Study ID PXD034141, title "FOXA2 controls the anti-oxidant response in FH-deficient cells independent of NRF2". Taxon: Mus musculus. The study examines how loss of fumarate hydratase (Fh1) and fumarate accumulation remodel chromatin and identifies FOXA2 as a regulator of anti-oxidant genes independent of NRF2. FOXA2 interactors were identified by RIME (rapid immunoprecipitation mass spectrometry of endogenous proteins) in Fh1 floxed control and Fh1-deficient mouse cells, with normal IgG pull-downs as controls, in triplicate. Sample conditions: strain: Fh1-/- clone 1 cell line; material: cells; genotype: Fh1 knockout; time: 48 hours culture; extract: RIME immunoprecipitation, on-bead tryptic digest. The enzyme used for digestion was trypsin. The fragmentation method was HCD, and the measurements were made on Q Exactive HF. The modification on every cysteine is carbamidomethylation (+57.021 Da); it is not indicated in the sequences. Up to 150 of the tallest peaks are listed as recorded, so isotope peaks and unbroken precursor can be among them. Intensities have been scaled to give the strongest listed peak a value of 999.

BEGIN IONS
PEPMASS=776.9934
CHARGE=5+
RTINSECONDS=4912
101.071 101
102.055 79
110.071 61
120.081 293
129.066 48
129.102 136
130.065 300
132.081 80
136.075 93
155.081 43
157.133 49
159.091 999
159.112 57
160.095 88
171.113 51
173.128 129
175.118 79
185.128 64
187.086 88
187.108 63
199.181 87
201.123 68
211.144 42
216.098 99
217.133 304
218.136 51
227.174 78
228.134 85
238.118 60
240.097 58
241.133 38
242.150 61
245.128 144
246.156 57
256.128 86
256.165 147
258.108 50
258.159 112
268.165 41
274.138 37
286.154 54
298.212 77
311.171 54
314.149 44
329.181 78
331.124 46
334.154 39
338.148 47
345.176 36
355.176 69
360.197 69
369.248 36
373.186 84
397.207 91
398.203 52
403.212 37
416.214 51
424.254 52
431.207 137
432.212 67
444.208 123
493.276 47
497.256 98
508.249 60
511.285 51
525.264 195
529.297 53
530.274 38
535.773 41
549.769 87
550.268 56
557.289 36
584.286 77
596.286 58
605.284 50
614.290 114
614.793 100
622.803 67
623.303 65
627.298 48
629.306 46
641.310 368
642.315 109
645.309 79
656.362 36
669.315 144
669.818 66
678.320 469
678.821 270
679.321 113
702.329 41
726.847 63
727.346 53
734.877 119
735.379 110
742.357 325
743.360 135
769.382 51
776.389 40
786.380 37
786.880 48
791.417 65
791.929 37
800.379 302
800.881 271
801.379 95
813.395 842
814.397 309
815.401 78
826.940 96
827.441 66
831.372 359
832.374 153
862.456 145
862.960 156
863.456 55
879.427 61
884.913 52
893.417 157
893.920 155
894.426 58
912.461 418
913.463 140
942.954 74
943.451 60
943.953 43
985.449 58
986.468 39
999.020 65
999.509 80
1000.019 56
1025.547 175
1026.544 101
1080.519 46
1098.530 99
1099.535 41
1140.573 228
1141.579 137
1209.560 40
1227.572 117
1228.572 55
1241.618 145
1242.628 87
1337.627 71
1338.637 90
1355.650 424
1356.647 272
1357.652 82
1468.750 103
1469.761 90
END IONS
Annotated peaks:
y(1) +R: 175.12
y(2) +A: 246.16
y(3) +N: 360.20
y(4) +H: 497.26
y(5) +S: 584.29
y(6) +G: 641.31
y(7) +T: 742.36
y(8) +A: 813.40
y(9) +V: 912.46
y(10) +L: 1025.55
y(11) +D: 1140.57
y(12) +T: 1241.62
y(14) +LN: 1468.75
y(14)++: 734.88
y(15)++ +L: 791.42
y(16)++ +A: 826.94
y(17)++ +A: 862.46
y(20)++ +SSV: 999.02
b(3) +EAH: 338.15
b(5) +GL: 508.25
b(6) +H: 645.31
b(7) +G: 702.33
b(8) +E: 831.37
b(10) +PG: 985.45
b(11) +L: 1098.53
b(11)++: 549.77
b(12) +E: 1227.57
b(12)++: 614.29
b(13)++ +Q: 678.32
b(14)++ +P: 726.85
b(15)++ +F: 800.38
b(16)++ +W: 893.42
b(17)++ +V: 942.95
b(18)++ +S: 986.47
y(13)-NH3: 1338.64
b(6)-H2O: 627.30
b(6)-H2O++: 314.15
b(11)-H2O: 1080.52
b(12)-H2O: 1209.56
b(12)-H2O++: 605.28
b(13)-H2O: 1337.63
b(13)-H2O++: 669.32
b(16)-NH3++: 884.91
a(1): 102.06
PG internal: 155.08
AL-CO internal: 157.13
VS-CO internal: 159.11
GL internal: 171.11
AL internal: 185.13
VS internal: 187.11
LL-CO internal: 199.18
NT internal: 216.10
PF-CO internal: 217.13
LL internal: 227.17
LN internal: 228.13
EQ-H2O internal: 240.10
VAA internal: 242.15
PF internal: 245.13
VSS-H2O internal: 256.13
AAL internal: 256.17
EQ internal: 258.11
WV-CO internal: 258.16
PGL internal: 268.17
VSS internal: 274.14
WV internal: 286.15
ALL internal: 298.21
LNT-H2O internal: 311.17
LNT internal: 329.18
NTD internal: 331.12
FW internal: 334.15
SSVA internal: 345.18
AALL internal: 369.25
QPF internal: 373.19
EPGL internal: 397.21
PFW internal: 431.21
LNTD internal: 444.21
PGLEQ internal: 525.26
PFWV internal: 530.27
immonium Q: 101.07
immonium H: 110.07
immonium F: 120.08
immonium W: 159.09
immonium W isotope: 160.10
PF-CO internal isotope: 218.14
PFW internal isotope: 432.21
b(11)++ isotope: 550.27
b(12)++ isotope: 614.79
y(6) isotope: 642.32
b(13)-H2O++ isotope: 669.82
b(13)++ isotope: 678.82
b(13)++ 2nd isotope: 679.32
b(14)++ isotope: 727.35
y(14)++ isotope: 735.38
y(7) isotope: 743.36
b(15)++ isotope: 800.88
b(15)++ 2nd isotope: 801.38
y(8) isotope: 814.40
y(8) 2nd isotope: 815.40
y(16)++ isotope: 827.44
b(8) isotope: 832.37
y(17)++ isotope: 862.96
y(17)++ 2nd isotope: 863.46
b(16)++ isotope: 893.92
b(16)++ 2nd isotope: 894.43
y(9) isotope: 913.46
b(17)++ isotope: 943.45
b(17)++ 2nd isotope: 943.95
y(10) isotope: 1026.54
b(11) isotope: 1099.54
y(11) isotope: 1141.58
b(12) isotope: 1228.57
y(12) isotope: 1242.63
y(14) isotope: 1469.76
Peptide call: EAHGLHGEPGLEQPFWVSSVAALLNTDLVATGSHNAR
Conf.: 0.99
Modifications: none
Chemical formula: C171H262N50O54
Precursor mass error: +0.4 ppm
Matched intensity: 82%
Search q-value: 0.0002
Taxon: Mus musculus
Precursor neutral mass: 3879.931 Da
Stretches of unproven order: E1-H3, G4-L5, P9-G10, S19-V20, L24-N25